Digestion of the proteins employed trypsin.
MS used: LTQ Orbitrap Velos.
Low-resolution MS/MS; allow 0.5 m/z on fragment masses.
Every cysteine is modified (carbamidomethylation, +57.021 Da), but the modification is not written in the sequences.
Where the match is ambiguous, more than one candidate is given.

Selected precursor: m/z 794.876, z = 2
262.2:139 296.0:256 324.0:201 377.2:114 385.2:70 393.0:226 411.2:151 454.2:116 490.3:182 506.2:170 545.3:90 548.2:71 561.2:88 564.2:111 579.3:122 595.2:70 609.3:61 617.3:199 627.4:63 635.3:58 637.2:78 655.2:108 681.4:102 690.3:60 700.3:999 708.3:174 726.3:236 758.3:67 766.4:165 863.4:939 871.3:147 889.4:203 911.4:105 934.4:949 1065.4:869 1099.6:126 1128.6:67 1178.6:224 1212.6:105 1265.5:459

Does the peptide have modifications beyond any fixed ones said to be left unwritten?
No modification to report.

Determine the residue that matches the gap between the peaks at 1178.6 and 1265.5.
The gap amounts to 86.9; the matching residue is serine (S) at residue mass 87.0.

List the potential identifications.
* CYSLMAYPILDDK, probability 0.99

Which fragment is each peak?
262.2 = y2, 296.0 = a2, 324.0 = b2, 377.2 = y3, 393.0 = b3-H2O, 411.2 = b3, 490.3 = y4, 506.2 = b4-H2O, 627.4 = a5, 637.2 = b5-H2O, 655.2 = b5, 700.3 = y6, 708.3 = b6-H2O, 726.3 = b6, 863.4 = y7, 871.3 = b7-H2O, 889.4 = b7, 934.4 = y8, 1065.4 = y9, 1099.6 = b9, 1178.6 = y10, 1212.6 = b10, 1265.5 = y11

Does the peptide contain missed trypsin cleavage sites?
None.

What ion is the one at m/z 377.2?
Ion: y3. m/z: 377.2. Corresponds to the last 3 residues (DDK), charge 1+.

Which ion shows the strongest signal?
What appears at m/z 700.3 is y6, namely the last 6 residues (PILDDK), charge 1+.